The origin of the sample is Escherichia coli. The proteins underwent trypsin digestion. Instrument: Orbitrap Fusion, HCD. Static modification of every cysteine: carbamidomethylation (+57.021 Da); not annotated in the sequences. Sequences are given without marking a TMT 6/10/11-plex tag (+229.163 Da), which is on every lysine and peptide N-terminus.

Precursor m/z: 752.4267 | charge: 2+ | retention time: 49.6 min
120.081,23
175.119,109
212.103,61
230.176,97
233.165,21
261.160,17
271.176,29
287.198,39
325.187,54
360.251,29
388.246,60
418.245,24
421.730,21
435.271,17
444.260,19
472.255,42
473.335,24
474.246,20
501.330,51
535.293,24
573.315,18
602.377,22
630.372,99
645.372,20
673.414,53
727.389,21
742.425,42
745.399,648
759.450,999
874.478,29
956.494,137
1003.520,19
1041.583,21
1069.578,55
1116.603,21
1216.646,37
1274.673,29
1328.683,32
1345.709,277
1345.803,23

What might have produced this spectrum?
  GTLEDPNLFIR | 99%

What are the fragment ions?
  759.450 y6
  745.399 b5
  956.494 b7
  175.119 y1
  630.372 b4
  212.103 int. PN
  388.246 b2
  1069.578 b8
  325.187 int. PNL
  501.330 b3
  472.255 int. PNLF
  742.425 y6-NH3
  1216.646 b9
  360.251 a2
  874.478 y7
  271.176 y2-NH3
  473.335 a3
  418.245 y3-NH3
  120.081 imm(F)
  602.377 a4
  1041.583 a8
  233.165 int. LF-CO
  727.389 b5-H2O
  1116.603 y9
  645.372 y5-NH3
  1003.520 y8
  261.160 int. LF
  435.271 y3